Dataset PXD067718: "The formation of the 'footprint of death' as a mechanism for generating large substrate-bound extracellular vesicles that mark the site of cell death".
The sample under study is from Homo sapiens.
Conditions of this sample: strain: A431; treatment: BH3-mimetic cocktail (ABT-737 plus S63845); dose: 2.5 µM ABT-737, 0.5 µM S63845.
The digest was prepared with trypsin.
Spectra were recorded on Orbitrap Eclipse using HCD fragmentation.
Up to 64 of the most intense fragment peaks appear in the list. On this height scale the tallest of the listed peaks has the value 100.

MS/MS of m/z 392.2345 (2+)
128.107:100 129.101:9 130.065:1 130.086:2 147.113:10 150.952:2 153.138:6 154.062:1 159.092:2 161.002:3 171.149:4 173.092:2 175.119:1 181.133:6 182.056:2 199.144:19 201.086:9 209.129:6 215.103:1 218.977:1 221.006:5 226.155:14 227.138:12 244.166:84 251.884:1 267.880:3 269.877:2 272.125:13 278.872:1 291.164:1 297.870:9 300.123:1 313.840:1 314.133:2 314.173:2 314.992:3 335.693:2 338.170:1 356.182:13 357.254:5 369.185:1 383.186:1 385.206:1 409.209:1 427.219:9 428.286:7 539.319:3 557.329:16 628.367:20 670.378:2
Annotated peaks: y1 = 147.113, y2 = 244.166, y4 = 428.286, y5 = 557.329, y6 = 628.367, b2 = 227.138, b3 = 356.182, b4 = 427.219, y1-H2O = 129.101, y1-NH3 = 130.086, y2-H2O = 226.155, y5-H2O = 539.319, b2-H2O = 209.129, b3-H2O = 338.170, b4-H2O = 409.209, a1 = 128.107, a2 = 199.144, internal AE-CO = 173.092, internal AE = 201.086, internal AEA = 272.125, internal EAL = 314.173, internal AEAL = 385.206
Matches:
* [Acetyl]-LAEALPK, fairly confident
Mods: acetylation on the N-terminus
Elemental formula: C36H62N8O11
Error: +0.8 ppm
Bonds covered: 6 of 6
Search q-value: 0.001
Protein match: Transcription factor BTF3 (BTF3, P20290)
Position in protein: 165-171
Taxon: Homo sapiens
Order taken from the database: none